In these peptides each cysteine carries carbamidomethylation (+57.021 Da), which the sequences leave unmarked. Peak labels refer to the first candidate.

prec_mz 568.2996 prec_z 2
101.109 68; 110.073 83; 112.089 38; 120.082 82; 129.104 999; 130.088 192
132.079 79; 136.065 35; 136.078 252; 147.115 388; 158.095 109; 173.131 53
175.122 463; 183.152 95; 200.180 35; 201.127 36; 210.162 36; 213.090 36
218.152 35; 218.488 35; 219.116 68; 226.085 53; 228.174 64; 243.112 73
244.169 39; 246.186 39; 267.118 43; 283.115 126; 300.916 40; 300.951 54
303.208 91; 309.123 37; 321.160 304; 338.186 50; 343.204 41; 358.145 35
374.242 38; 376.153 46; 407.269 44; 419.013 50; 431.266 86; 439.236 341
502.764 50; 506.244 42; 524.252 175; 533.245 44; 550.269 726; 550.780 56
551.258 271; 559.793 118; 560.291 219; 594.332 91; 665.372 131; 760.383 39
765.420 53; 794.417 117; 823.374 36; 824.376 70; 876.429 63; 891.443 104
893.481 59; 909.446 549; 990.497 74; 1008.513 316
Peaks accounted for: Imm-K = 101.109 | Imm-F = 120.082 | y1-H2O = 129.104 | y1-NH3 = 130.088 | y1 = 147.115 | b2-NH3 = 226.085 | b2 = 243.112 | y3 = 407.269 | y8-NH3^2 = 502.764 | y6 = 765.420 | y7 = 893.481
Proposed sequence: NQQDKDFIK
Confidence: fairly high
Modified residues: none; Monoisotopic mass: 1134.5669 Da; Intensity explained: 25%; Bonds covered: 4 of 8; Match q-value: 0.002; Stretches of unproven order: N1-Q2, D4-D6, F7-I8
Looks chimeric with: KVDEAYGAGVK [z=2] - b2 = 228.174 | y2 = 246.186 | y3 = 303.208 | b3 = 343.204 | y4 = 374.242 | y5 = 431.266 | y6 = 594.332 | y7 = 665.372 | y8 = 794.417 | y9 = 909.446 | b10 = 990.497 | y10 = 1008.513

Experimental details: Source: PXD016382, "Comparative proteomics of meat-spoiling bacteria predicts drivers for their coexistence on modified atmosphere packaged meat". The sample: material: bacterial cells; medium: meat simulation medium; time: exponential growth phase. enzyme=trypsin. For these measurements the instrument was Q Exactive HF-X and fragmentation was done by HCD.